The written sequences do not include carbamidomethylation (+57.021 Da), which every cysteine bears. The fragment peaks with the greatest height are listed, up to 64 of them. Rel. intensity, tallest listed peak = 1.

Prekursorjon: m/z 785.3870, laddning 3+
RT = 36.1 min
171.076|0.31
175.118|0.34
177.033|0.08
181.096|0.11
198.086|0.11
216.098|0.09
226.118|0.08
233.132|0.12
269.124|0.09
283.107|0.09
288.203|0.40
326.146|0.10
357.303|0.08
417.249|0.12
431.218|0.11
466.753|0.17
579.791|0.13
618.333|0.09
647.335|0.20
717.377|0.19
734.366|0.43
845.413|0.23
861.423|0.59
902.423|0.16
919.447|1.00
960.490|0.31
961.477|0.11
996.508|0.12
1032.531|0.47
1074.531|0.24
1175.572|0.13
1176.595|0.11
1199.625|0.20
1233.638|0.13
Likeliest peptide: LGQYRNEVNTM(+15.99)LGQSTEELR
Confidence: 99%
Formula: C97H160N30O36S | Mass error: +2.5 ppm | Intensity explained: 66% | Backbone bonds with an ion: 12 of 19 | Observed mass: 2353.139 Da | Residues whose order the peaks leave open: L1-R5, N6-E7, G13-Q14, T16-E17
What each peak is: y8 919.447, b7 861.423, y9 1032.531, y6 734.366, y2 288.203, y1 175.118, b8 960.490, b9 1074.531, y5 647.335, y8-NH3 902.423, b10 1175.572, y3 417.249, internal-NT-H2O 198.086, b7²⁺ 431.218, internal-NT 216.098, b5 618.333

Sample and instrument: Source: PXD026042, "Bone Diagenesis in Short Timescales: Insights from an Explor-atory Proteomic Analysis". Species sampled: Rattus rattus. Exploratory bottom-up proteomics of rat limb bones to see how post-mortem conditions affect bone protein decay over short forensic timescales. Whole carcasses and excised fleshed limbs were exposed on a plastic surface, and defleshed bones were buried in soil. Samples were retrieved at intervals over 28 weeks, with 0-week controls. The sample: material: limb bone; extract: acid-insoluble guanidine hydrochloride extract. The protease used was trypsin. The instrument in this experiment was Q Exactive HF.